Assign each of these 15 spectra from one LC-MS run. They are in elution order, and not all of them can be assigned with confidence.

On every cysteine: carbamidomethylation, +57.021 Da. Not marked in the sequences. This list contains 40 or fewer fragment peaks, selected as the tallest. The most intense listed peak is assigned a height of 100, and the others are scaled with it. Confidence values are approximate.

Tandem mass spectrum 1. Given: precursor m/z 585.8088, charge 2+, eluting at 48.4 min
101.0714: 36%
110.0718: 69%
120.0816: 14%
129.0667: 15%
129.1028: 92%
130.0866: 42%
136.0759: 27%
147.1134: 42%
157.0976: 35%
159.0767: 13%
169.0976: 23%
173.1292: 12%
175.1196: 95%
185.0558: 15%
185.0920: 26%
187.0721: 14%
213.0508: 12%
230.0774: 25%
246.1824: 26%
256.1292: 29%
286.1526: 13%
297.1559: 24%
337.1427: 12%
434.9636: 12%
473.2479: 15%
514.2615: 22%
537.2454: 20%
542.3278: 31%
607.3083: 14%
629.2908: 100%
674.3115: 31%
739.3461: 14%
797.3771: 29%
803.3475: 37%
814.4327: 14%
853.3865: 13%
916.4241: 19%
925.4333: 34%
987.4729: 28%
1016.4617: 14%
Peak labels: y1+ +K = 147.1134, y2+ +V = 246.1824, y5+ +PAQ = 542.3278, b2+ +ER = 286.1526, b4+ +ID = 514.2615, b5+ +D = 629.2908, b7+ +PA = 797.3771, b8+ +Q = 925.4333, y1-H2O+ = 129.1028, y1-NH3+ = 130.0866, PAQ internal = 297.1559, imm(Q) = 101.0714
Peptide: ERIDDPAQVK, probability 99%
Elemental formula: C49H83N15O18; Order not shown by the fragments: E1-R2, I3-D4, P6-A7

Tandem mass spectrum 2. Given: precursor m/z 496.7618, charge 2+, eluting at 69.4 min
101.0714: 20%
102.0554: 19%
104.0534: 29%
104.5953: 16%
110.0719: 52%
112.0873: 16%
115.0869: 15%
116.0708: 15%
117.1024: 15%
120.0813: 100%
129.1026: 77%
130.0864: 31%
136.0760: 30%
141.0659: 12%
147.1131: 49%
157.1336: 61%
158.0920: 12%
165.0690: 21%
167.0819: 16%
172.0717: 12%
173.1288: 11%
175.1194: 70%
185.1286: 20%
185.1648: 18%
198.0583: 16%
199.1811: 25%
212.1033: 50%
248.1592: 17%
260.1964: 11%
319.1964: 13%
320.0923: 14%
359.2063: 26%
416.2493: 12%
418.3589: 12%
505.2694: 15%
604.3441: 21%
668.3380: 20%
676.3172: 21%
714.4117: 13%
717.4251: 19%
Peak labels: y1+ +K = 147.1131, y2+ +T = 248.1592, y3+ +A = 319.1964, b3+ +DGM[+15.9949] = 320.0923, y1-H2O+ = 129.1026, y1-NH3+ = 130.0864, imm(Q) = 101.0714, imm(M) = 104.0534
Peptide: DGM[+15.9949]LIQATK, probability 90%
Elemental formula: C41H73N11O15S; Order not shown by the fragments: D1-M3, L4-Q6

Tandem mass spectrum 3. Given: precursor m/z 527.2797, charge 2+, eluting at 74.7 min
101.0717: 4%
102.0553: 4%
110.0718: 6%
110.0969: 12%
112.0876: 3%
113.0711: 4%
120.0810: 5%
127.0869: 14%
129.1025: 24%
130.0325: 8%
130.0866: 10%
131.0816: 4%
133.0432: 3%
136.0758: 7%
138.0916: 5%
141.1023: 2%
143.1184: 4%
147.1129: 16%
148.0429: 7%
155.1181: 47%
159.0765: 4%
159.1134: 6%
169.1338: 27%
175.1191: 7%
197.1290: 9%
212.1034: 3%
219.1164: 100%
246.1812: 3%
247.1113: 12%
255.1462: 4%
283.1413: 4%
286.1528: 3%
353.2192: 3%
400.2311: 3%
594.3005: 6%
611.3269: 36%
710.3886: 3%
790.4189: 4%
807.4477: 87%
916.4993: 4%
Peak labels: y1+ +R = 175.1191, y4+ +AGP = 400.2311, y6+ +PN = 611.3269, y7+ +V = 710.3886, y8+ +P = 807.4477, b2+ +M[+15.9949]V = 247.1113, y2-NH3+ = 255.1462, y6-NH3+ = 594.3005, y8-NH3+ = 790.4189, a2+ = 219.1164, VP-CO internal = 169.1338, VP internal = 197.1290, PN internal = 212.1034, PNA internal = 283.1413, imm(R-NH3) = 112.0876
Peptide: M[+15.9949]VPVPNAGPR, probability 99%
Elemental formula: C45H76N14O13S; Order not shown by the fragments: M1-V2, P5-N6, A7-P9

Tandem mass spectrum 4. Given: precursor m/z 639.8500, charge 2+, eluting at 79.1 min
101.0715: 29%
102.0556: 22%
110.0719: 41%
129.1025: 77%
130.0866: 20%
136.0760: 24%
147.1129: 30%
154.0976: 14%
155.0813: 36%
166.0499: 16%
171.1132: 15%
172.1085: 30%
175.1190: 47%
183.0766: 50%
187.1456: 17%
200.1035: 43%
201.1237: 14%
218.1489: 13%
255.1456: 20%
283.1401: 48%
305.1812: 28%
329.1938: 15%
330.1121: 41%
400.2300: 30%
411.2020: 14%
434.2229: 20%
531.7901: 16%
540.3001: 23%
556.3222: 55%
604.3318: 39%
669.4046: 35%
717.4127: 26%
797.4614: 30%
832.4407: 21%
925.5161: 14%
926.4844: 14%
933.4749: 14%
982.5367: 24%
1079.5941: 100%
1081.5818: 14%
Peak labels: y1+ +R = 175.1190, y3+ +GP = 329.1938, y4+ +A = 400.2300, y6+ +GV = 556.3222, y7+ +L = 669.4046, y8+ +Q = 797.4614, y9+ +Q = 925.5161, y10+ +G = 982.5367, y11+ +P = 1079.5941, y11++ = 540.3001, y12++ +Q = 604.3318, b2+ +AQ = 200.1035, y2-NH3+ = 255.1456, y11-NH3++ = 531.7901, b2-NH3+ = 183.0766, b10-NH3+ = 933.4749, a2+ = 172.1085, PG internal = 155.0813, LG internal = 171.1132, QPG internal = 283.1401, imm(Q) = 101.0715
Peptide: AQPGQQLGVAGPR, probability 99%
Elemental formula: C54H91N19O17; Order not shown by the fragments: G8-V9, G11-P12
Probable co-eluting peptide: QAM[+15.9949]TDIGLESAK, charge 2, m/z 640.31; its peaks: y1+ = 147.1129, y2+ = 218.1489, y3+ = 305.1812, y4+ = 434.2229, y7+ = 717.4127, y8+ = 832.4407

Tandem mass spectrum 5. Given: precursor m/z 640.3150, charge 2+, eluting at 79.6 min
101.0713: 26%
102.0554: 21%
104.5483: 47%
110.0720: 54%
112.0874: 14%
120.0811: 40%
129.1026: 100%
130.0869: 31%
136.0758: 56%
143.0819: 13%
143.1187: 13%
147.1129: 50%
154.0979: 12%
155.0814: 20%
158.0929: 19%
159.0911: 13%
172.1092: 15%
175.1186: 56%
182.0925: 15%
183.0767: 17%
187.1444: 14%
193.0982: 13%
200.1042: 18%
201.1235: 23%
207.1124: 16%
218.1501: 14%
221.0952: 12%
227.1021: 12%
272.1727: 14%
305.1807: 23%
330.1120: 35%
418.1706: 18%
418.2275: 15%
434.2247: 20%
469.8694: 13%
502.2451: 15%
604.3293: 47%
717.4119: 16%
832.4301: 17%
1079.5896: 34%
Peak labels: y1+ +K = 147.1129, y2+ +A = 218.1501, y3+ +S = 305.1807, y4+ +E = 434.2247, y6+ +GL = 604.3293, y7+ +I = 717.4119, y8+ +D = 832.4301, b2+ +QA = 200.1042, y1-H2O+ = 129.1026, y1-NH3+ = 130.0869, y2-NH3+ = 201.1235, b2-H2O+ = 182.0925, b2-NH3+ = 183.0767, b3-NH3+ = 330.1120, a1+ = 101.0713, a2+ = 172.1092, imm(E) = 102.0554
Peptide: QAM[+15.9949]TDIGLESAK, probability 99%
Elemental formula: C52H90N14O21S; Order not shown by the fragments: Q1-A2, M3-T4, G7-L8

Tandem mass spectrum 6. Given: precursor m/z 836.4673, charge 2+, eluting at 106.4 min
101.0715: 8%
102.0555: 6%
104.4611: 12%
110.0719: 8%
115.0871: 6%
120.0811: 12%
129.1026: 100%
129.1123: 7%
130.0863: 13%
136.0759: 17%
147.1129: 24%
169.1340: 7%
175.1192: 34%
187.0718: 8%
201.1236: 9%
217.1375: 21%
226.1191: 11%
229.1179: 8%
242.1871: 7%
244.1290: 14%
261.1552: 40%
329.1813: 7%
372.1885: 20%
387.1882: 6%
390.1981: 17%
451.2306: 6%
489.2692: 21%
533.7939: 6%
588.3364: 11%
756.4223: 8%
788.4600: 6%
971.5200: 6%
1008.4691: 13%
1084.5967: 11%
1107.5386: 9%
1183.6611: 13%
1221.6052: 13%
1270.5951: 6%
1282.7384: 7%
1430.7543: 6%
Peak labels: y1+ +K = 147.1129, y2+ +N = 261.1552, y3+ +E = 390.1981, y4+ +V = 489.2692, y5+ +V = 588.3364, y7+ +SI = 788.4600, y13+ = 1430.7543, b2+ +KL = 242.1871, b7+ = 756.4223, b9+ +QS = 971.5200, b10+ +I = 1084.5967, b11+ +V = 1183.6611, b12+ +V = 1282.7384, y1-H2O+ = 129.1026, y1-NH3+ = 130.0863, y2-NH3+ = 244.1290, y3-H2O+ = 372.1885, b10-H2O++ = 533.7939, GE internal = 187.0718, SL internal = 201.1236, VE internal = 229.1179, SLQ internal = 329.1813, LGES internal = 387.1882, imm(Q) = 101.0715, imm(E) = 102.0555
Peptide: KLGESLQQSIVVENK, probability 99%
Elemental formula: C72H126N20O25; Order not shown by the fragments: K1-L2, G3-Q7

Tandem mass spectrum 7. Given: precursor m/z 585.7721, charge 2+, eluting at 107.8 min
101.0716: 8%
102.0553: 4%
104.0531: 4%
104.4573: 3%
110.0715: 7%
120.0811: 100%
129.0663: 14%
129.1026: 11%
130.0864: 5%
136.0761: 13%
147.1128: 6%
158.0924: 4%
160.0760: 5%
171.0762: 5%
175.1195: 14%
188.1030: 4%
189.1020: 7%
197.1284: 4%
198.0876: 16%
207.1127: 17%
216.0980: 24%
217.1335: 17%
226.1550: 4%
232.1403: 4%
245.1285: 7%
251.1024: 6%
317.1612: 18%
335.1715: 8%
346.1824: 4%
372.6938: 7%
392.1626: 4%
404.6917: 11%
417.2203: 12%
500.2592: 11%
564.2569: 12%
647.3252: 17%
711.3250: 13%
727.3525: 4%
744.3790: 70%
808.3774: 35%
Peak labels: y1+ +R = 175.1195, y2+ +G = 232.1403, y3+ +N = 346.1824, y4+ +A = 417.2203, y5+ +M[+15.9949] = 564.2569, y6+ +F = 711.3250, y7+ +P = 808.3774, y7++ = 404.6917, b2+ +AG = 129.0663, b3+ +S = 216.0980, y1-NH3+ = 158.0924, y5-CH4SO+ = 500.2592, y6-CH4SO+ = 647.3252, y7-CH4SO+ = 744.3790, y7-CH4SO++ = 372.6938, b3-H2O+ = 198.0876, a2+ = 101.0716, a3+ = 188.1030, FP-CO internal = 217.1335, FP internal = 245.1285, PFM[+15.9949] internal = 392.1626, imm(M) = 104.0531, imm(F) = 120.0811
Peptide: AGSFPFM[+15.9949]ANGR, probability 99%
Elemental formula: C51H75N15O15S; Order not shown by the fragments: A1-G2

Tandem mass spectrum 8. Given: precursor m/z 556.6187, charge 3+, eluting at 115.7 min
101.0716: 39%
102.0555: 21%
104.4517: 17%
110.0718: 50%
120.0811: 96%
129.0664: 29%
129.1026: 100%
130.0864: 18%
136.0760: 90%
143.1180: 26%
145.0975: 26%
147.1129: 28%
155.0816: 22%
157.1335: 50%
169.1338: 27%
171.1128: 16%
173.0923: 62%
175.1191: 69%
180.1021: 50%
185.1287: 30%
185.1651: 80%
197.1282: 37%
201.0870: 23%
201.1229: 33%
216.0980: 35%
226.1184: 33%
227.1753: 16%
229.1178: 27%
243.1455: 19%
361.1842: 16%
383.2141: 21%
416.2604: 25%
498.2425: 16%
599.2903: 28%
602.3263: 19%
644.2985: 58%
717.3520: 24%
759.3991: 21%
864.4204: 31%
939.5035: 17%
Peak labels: y1+ +R = 175.1191, y4+ +AVA = 416.2604, y6+ +AD = 602.3263, y7+ +D = 717.3520, y8+ +F = 864.4204, a2+ = 185.1651, imm(E) = 102.0555, imm(F) = 120.0811, imm(Y) = 136.0760
Peptide: LVGEYNKFDADAVAR, probability 90%
Elemental formula: C74H114N20O24; Order not shown by the fragments: L1-K7, A10-D11, A12-A14

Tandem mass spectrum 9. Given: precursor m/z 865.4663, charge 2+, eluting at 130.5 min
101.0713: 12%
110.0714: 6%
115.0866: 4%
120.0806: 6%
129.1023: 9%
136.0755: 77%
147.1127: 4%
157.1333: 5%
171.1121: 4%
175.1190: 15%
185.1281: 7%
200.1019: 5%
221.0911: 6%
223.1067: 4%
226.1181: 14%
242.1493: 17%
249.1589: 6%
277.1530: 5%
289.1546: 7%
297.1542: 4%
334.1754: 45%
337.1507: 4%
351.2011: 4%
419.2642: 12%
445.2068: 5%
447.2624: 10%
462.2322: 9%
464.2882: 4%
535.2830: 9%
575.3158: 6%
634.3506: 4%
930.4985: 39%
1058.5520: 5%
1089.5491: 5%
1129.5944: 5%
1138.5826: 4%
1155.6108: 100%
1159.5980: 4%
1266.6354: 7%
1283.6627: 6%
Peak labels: y1+ +R = 175.1190, y5+ = 535.2830, y6+ +V = 634.3506, y9+ +PAQ = 930.4985, y10+ +Q = 1058.5520, y11+ +P = 1155.6108, y12+ +Q = 1283.6627, b2+ +IG = 171.1121, b3+ +Y = 334.1754, b4+ +L = 447.2624, b5+ +Q = 575.3158, y11-NH3+ = 1138.5826, y12-NH3+ = 1266.6354, a4+ = 419.2642, AQ internal = 200.1019, GY internal = 221.0911, QP internal = 226.1181, LQ internal = 242.1493, YL-CO internal = 249.1589, YL internal = 277.1530, QPA internal = 297.1542, GYLQ internal = 462.2322, imm(Q) = 101.0713, imm(Y) = 136.0755
Peptide: IGYLQPQPAQVTASTR, probability 99%
Elemental formula: C76H124N22O24; Order not shown by the fragments: I1-G2, P8-Q10, T12-T15

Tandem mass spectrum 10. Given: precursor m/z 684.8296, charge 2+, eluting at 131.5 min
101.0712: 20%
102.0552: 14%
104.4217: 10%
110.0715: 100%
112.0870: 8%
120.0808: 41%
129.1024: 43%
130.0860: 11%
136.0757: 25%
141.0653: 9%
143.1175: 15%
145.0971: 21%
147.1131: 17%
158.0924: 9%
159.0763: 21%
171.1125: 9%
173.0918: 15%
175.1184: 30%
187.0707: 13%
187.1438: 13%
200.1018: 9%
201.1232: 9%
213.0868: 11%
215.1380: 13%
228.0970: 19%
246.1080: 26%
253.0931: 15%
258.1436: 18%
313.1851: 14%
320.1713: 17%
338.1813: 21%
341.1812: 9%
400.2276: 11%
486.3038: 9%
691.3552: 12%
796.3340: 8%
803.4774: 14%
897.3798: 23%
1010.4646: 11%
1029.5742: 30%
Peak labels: y1+ +K = 147.1131, y6+ = 796.3340, y7+ +T = 897.3798, y8+ +I = 1010.4646, b3+ +SGT = 246.1080, y1-H2O+ = 129.1024, y1-NH3+ = 130.0860, y2-H2O+ = 258.1436, b3-H2O+ = 228.0970, b4-H2O+ = 341.1812, imm(E) = 102.0552, imm(F) = 120.0808
Peptide: SGTLITFEEDEK, probability 90%
Elemental formula: C59H93N13O24; Order not shown by the fragments: S1-T3, F7-E11

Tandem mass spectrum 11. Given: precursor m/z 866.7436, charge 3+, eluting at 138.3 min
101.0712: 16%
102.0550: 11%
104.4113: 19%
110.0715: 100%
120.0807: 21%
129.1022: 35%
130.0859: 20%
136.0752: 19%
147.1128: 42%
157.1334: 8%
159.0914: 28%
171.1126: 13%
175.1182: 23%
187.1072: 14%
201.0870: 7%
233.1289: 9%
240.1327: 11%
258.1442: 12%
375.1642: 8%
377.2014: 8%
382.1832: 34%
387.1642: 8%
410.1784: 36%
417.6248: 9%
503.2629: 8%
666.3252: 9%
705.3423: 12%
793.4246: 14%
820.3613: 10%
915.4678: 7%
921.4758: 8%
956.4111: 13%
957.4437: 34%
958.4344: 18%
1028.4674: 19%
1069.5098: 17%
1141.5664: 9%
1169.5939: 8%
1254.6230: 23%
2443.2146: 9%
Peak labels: y1+ +K = 147.1128, y3+ +TE = 377.2014, y7+ = 705.3423, y8+ +D = 820.3613, y9+ +H = 957.4437, y10+ +A = 1028.4674, y11+ +I = 1141.5664, b4+ = 410.1784, b9+ = 956.4111, b10+ +L = 1069.5098, y1-H2O+ = 129.1022, y1-NH3+ = 130.0859, y2-H2O+ = 258.1442, a4+ = 382.1832, VA internal = 171.1126, AE internal = 201.0870, PYN internal = 375.1642, imm(Q) = 101.0712, imm(E) = 102.0550, imm(H) = 110.0715, imm(Y) = 136.0752
Peptide: SGQHPYNTALVAAM[+15.9949]IAHDGAEATEK, probability 90%
Elemental formula: C110H172N32O39S; Order not shown by the fragments: S1-H4, P5-A9, V11-M14, G19-A22, T23-E24

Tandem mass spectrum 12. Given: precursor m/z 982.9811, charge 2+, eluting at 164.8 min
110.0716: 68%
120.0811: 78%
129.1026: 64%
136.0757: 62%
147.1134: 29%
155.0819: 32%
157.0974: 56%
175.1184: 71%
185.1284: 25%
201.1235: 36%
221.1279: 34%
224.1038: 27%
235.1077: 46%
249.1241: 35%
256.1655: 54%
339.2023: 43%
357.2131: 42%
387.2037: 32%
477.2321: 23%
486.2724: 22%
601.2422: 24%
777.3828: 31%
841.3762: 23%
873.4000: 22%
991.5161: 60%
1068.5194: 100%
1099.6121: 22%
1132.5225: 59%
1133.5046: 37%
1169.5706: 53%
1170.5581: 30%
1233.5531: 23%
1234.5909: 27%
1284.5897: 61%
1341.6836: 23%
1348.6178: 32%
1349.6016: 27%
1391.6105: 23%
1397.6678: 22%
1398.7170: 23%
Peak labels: y1+ +R = 175.1184, y7+ = 841.3762, y10+ +PGH = 1132.5225, y11+ +T = 1233.5531, b2+ +GV = 157.0974, b3+ +V = 256.1655, b4+ +T = 357.2131, y10-CH4SO+ = 1068.5194, y11-CH4SO+ = 1169.5706, y12-CH4SO+ = 1284.5897, b4-H2O+ = 339.2023, b5-H2O+ = 486.2724, a2+ = 129.1026, TFLD internal = 477.2321, imm(H) = 110.0716, imm(F) = 120.0811
Peptide: GVVTFLDTPGHEAFTAM[+15.9949]R, probability 90%
Elemental formula: C87H133N23O27S; Order not shown by the fragments: G1-V2, F5-D7, P9-H11, E12-M17

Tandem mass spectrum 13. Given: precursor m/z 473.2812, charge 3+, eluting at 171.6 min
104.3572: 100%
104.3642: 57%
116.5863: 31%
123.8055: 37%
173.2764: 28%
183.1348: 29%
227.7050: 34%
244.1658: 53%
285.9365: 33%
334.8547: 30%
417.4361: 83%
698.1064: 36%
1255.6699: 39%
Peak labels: y2+ +PK = 244.1658
Peptide: WHLQNGLIVIPK, probability 60%

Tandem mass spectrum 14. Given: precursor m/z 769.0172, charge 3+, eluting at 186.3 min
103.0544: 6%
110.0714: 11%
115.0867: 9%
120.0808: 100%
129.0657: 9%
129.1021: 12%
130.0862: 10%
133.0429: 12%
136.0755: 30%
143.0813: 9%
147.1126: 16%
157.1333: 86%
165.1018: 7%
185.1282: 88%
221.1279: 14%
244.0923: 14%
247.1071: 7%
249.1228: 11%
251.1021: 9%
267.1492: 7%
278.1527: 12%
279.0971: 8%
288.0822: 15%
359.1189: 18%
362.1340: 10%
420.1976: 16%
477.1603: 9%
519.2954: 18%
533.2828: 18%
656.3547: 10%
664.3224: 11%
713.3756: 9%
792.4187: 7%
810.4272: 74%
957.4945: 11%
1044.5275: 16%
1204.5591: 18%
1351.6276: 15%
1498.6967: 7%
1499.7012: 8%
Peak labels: y1+ +K = 147.1126, y2+ +M = 278.1527, y5+ +GAL = 519.2954, y6+ +H = 656.3547, y7+ +G = 713.3756, y8+ +P = 810.4272, y9+ +F = 957.4945, y10+ +S = 1044.5275, y11+ +C = 1204.5591, y12+ +F = 1351.6276, y13+ +F = 1498.6967, b2+ +LA = 185.1282, y1-H2O+ = 129.1021, y1-NH3+ = 130.0862, a2+ = 157.1333, AA-CO internal = 115.0867, AG internal = 129.0657, AA internal = 143.0813, TF-CO internal = 221.1279, AGD internal = 244.0923, TF internal = 249.1228, DY-CO internal = 251.1021, DY internal = 279.0971, GDD internal = 288.0822, AGDD internal = 359.1189, PGHGA internal = 420.1976, PGHGAL internal = 533.2828, imm(H) = 110.0714, imm(F) = 120.0808, imm(C(cam)) = 133.0429, imm(Y) = 136.0755, y13+ iso1 = 1499.7012
Peptide: LAAGDDYTFFCSFPGHGALMK, probability 99%
Elemental formula: C105H149N25O30S2; Order not shown by the fragments: L1-A2, A3-T8, G17-L19

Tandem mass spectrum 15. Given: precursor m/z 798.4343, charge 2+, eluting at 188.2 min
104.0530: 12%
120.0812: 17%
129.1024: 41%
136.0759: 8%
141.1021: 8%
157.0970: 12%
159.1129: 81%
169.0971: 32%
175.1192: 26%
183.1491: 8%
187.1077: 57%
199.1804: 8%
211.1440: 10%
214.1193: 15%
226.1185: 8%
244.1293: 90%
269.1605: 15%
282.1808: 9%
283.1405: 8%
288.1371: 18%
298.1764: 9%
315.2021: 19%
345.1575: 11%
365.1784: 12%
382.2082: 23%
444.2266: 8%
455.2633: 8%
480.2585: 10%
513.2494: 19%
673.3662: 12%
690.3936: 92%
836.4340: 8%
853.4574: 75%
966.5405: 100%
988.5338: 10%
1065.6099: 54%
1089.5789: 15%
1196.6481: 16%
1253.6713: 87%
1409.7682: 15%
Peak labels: y1+ +R = 175.1192, y4+ +SAF = 480.2585, y6+ +PL = 690.3936, y7+ +Y = 853.4574, y8+ +L = 966.5405, y9+ +V = 1065.6099, y10+ +M = 1196.6481, y11+ +G = 1253.6713, y13+ +GV = 1409.7682, b2+ +SV = 187.1077, b3+ +G = 244.1293, y6-NH3+ = 673.3662, y7-NH3+ = 836.4340, b2-H2O+ = 169.0971, b3-H2O+ = 226.1185, b5-H2O+ = 382.2082, b6-H2O+ = 513.2494, a2+ = 159.1129, VG-CO internal = 129.1024, VG internal = 157.0970, PL-CO internal = 183.1491, PL internal = 211.1440, GVG internal = 214.1193, VGM internal = 288.1371, PLS internal = 298.1764, GVGM internal = 345.1575, imm(M) = 104.0530, imm(F) = 120.0812, imm(Y) = 136.0759
Peptide: SVGVGMVLYPLSAFR, probability 99%
Elemental formula: C74H118N18O19S; Order not shown by the fragments: S1-V2, P10-L11, S12-F14

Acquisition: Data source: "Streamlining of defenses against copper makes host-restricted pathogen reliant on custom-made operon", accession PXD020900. Taxonomy: Bordetella bronchiseptica. Conditions of this sample: material: cells; medium: Stainer-Scholte medium. Cleavage enzyme: trypsin. Spectra were acquired on Q Exactive.